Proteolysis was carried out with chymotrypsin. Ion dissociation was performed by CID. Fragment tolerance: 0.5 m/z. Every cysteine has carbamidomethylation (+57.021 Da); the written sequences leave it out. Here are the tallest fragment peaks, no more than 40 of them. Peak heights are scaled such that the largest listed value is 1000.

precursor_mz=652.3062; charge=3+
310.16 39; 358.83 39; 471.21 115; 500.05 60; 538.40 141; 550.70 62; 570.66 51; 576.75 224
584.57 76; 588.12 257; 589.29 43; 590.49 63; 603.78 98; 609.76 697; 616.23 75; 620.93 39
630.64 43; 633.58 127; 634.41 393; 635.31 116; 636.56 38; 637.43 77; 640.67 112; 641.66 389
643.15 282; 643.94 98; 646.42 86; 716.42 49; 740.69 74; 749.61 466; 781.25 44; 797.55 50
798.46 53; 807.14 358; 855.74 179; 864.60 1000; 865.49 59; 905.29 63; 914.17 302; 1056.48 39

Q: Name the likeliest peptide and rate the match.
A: GAVDDGEHSQNEKINRW
P(correct): 99%
Other candidates: -

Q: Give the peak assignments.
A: y5(2+) at 358.83 | y12(3+) at 500.05 | y13(3+) at 538.40 | y14(3+) at 576.75 | y9(2+) or y4 at 588.12 | y15-H2O(3+) at 603.78 | y15(3+) at 609.76 | a7 at 616.23 | y16(3+) at 633.58 | precursor-H2O(3+) at 646.42 | y5 at 716.42 | y12(2+) at 749.61 | b8 at 781.25 | y13(2+) at 807.14 | y14-H2O(2+) or y14-NH3(2+) at 855.74 | y14(2+) at 864.60 | y15(2+) at 914.17

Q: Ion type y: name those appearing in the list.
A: y5, y12, y13, y14, y15 and y16.

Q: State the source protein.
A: Beta-Ala-His dipeptidase (CNDP1, Q96KN2), residues 471 to 487.